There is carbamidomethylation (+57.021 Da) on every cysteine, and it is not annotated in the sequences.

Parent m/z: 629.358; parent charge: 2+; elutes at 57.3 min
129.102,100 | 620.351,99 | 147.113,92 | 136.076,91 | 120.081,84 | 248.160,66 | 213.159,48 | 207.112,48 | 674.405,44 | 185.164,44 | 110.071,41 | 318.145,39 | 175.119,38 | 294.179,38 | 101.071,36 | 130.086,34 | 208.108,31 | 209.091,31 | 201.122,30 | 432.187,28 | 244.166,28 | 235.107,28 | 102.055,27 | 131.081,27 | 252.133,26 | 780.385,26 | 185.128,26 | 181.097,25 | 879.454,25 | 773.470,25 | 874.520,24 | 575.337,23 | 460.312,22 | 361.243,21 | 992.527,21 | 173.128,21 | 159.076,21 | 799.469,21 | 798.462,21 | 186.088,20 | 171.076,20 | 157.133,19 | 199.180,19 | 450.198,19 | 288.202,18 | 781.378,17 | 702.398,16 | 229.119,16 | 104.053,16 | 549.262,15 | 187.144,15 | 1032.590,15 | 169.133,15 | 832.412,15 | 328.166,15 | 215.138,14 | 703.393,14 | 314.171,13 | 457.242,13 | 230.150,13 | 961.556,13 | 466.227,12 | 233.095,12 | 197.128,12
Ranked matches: {"QPASTVVDVITK": "very strong"}
PTMs: none; Chemical formula: C55H96N14O19; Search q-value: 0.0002; Measured neutral mass: 1256.701 Da; Order not fixed by the main ion series: Q1-P2
Fragment ions:
129.102,100 y1-H2O+ | 620.351,99 prec-H2O++ | 147.113,92 y1+ | 136.076,91 none | 120.081,84 none | 248.160,66 y2+ | 213.159,48 none | 207.112,48 none | 674.405,44 y6+ | 185.164,44 none | 110.071,41 none | 318.145,39 none | 175.119,38 none | 294.179,38 none | 101.071,36 a1+ | 130.086,34 y1-NH3+ | 208.108,31 b2-H2O+ | 209.091,31 b2-NH3+ | 201.122,30 none | 432.187,28 none | 244.166,28 none | 235.107,28 none | 102.055,27 none | 131.081,27 none | 252.133,26 none | 780.385,26 b8-H2O+ | 185.128,26 none | 181.097,25 none | 879.454,25 b9-H2O+ | 773.470,25 y7+ | 874.520,24 y8+ | 575.337,23 y5+ | 460.312,22 y4+ | 361.243,21 y3+ | 992.527,21 none | 173.128,21 none | 159.076,21 none | 799.469,21 none | 798.462,21 none | 186.088,20 none | 171.076,20 none | 157.133,19 none | 199.180,19 none | 450.198,19 none | 288.202,18 none | 781.378,17 none | 702.398,16 none | 229.119,16 none | 104.053,16 none | 549.262,15 none | 187.144,15 none | 1032.590,15 y10+ | 169.133,15 none | 832.412,15 none | 328.166,15 none | 215.138,14 none | 703.393,14 none | 314.171,13 int. VVD | 457.242,13 none | 230.150,13 y2-H2O+ | 961.556,13 y9+ | 466.227,12 none | 233.095,12 none | 197.128,12 none

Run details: The sample was digested using trypsin. Spectra were acquired by HCD fragmentation; the instrument was Q Exactive HF-X.